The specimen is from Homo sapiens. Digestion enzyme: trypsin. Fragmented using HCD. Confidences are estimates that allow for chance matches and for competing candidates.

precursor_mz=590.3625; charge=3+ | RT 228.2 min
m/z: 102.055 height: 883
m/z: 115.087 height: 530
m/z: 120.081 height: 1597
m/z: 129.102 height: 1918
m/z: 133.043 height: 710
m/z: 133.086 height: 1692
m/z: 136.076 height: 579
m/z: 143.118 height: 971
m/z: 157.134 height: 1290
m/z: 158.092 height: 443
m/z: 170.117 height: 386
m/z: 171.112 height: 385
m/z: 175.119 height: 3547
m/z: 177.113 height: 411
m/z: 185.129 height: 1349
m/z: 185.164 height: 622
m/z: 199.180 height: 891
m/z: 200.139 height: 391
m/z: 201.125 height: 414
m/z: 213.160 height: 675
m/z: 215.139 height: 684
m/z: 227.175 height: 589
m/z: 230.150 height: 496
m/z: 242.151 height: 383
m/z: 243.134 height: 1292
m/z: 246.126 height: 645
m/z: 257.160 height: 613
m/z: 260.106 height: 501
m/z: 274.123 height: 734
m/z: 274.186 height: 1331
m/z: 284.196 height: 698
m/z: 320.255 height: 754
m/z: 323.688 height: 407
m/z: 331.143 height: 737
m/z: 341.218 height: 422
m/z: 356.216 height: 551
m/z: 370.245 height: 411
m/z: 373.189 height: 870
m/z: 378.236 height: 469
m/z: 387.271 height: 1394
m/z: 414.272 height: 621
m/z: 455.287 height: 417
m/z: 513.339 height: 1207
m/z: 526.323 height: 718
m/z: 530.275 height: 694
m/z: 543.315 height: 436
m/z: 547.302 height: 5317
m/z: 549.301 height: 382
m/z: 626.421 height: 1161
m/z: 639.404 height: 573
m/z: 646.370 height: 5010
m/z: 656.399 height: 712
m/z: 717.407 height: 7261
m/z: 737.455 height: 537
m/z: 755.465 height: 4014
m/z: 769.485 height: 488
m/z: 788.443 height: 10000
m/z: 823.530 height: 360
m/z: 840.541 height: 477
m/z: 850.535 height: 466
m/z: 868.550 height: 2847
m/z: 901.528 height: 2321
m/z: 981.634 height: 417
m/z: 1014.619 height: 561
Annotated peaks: 175.119 [y1+], 274.186 [y2+], 387.271 [y3+], 547.302 [y4+], 646.370 [y5+], 323.688 [y5++], 717.407 [y6+], 788.443 [y7+], 901.528 [y8+], 1014.619 [y9+], 230.150 [b2+], 414.272 [b4+], 513.339 [b5+], 626.421 [b6+], 755.465 [b7+], 378.236 [b7++], 868.550 [b8+], 981.634 [b9+], 158.092 [y1-NH3+], 257.160 [y2-NH3+], 370.245 [y3-NH3+], 530.275 [y4-NH3+], 737.455 [b7-H2O+], 850.535 [b8-H2O+], 143.118 [internal AV-CO], 157.134 [internal AL-CO], 171.112 [internal AV], 185.129 [internal AL], 185.164 [internal LV-CO], 199.180 [internal LL-CO], 200.139 [internal KA], 213.160 [internal LV], 215.139 [internal LE-CO], 227.175 [internal LL], 242.151 [internal AAV], 243.134 [internal LE], 246.126 [internal C[Carbamidomethyl]L-CO], 260.106 [internal VC[Carbamidomethyl]], 274.123 [internal C[Carbamidomethyl]L], 284.196 [internal ALV], 331.143 [internal AVC[Carbamidomethyl]], 356.216 [internal LEL], 373.189 [internal VC[Carbamidomethyl]L], 455.287 [internal LVLE], 102.055 [Imm-E], 133.043 [Imm-C(cam)]
Ranking: {"TKALVLELLAAVC[Carbamidomethyl]LVR": "99%"}
PTMs: carbamidomethylation on C13
Theoretical neutral mass: 1768.0645 Da
Intensity explained: 84%
Bonds covered: 13 of 15
Precursor neutral mass: 1768.066 Da